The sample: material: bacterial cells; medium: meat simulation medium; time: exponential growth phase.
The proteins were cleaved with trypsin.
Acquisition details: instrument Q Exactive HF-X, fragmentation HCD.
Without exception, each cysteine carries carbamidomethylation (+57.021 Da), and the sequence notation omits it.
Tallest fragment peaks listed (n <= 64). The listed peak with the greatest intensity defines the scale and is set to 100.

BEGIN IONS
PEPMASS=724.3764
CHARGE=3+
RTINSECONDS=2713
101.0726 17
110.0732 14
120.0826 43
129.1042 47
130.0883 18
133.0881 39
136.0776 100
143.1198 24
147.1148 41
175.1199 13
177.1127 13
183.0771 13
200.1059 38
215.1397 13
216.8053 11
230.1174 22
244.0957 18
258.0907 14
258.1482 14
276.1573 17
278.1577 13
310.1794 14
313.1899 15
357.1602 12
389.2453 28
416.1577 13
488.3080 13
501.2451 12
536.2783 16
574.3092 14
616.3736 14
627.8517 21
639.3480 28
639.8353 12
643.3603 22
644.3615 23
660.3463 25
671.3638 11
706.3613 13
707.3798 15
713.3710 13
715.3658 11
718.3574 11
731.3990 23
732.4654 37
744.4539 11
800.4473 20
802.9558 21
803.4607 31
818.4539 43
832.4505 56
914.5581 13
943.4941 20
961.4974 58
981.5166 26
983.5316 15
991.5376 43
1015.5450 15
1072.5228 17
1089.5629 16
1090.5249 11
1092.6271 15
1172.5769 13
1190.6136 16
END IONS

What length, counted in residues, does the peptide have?
18 amino acid residues.

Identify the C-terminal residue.
Lysine (K)

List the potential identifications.
* AQLKETFYTQETDQVLEK (confidence 99%)

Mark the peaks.
immonium Q (101.0726); immonium F (120.0826); y1-H2O (129.1042); y1-NH3 (130.0883); immonium Y (136.0776); y1 (147.1148); b2-NH3 (183.0771); b2 (200.1059); internal TQ (230.1174); internal DQ (244.0957); y2-H2O (258.1482); y2 (276.1573); b3 (313.1899); y3 (389.2453); y4 (488.3080); y9-H2O^2+ (536.2783); y5 (616.3736); prec-H2O^3+ (718.3574); y6 (731.3990); b7-H2O (800.4473); b7 (818.4539); y7 (832.4505); y8-H2O (943.4941); y8 (961.4974); b8 (981.5166); y9-NH3 (1072.5228); y9 (1089.5629); y10-H2O (1172.5769); y10 (1190.6136)